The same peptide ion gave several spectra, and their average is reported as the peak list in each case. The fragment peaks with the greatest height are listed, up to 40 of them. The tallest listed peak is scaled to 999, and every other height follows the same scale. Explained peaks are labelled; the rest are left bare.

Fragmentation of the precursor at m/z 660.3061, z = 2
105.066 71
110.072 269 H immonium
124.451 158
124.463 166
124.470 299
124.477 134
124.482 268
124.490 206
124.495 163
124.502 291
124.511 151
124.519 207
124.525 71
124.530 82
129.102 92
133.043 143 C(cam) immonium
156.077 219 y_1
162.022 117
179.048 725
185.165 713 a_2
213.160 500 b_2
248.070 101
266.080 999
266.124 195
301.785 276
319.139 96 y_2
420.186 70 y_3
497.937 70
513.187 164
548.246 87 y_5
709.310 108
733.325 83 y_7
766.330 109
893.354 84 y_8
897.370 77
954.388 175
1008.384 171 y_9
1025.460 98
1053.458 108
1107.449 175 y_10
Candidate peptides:
* IVVDC[Carbamidomethyl]ANGATYH: confident
Mods: carbamidomethylation on C5 | Monoisotopic mass: 1318.5976 Da | Backbone bonds with an ion: 8 of 11 | From protein: Phosphoglucosamine mutase (glmM, P31120) | Protein positions: 177-188 | Species: Escherichia coli | Residues whose order the peaks leave open: I1-V2, A6-N7, G8-A9

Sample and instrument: Source species: Escherichia coli. Note that fragmentation was by HCD.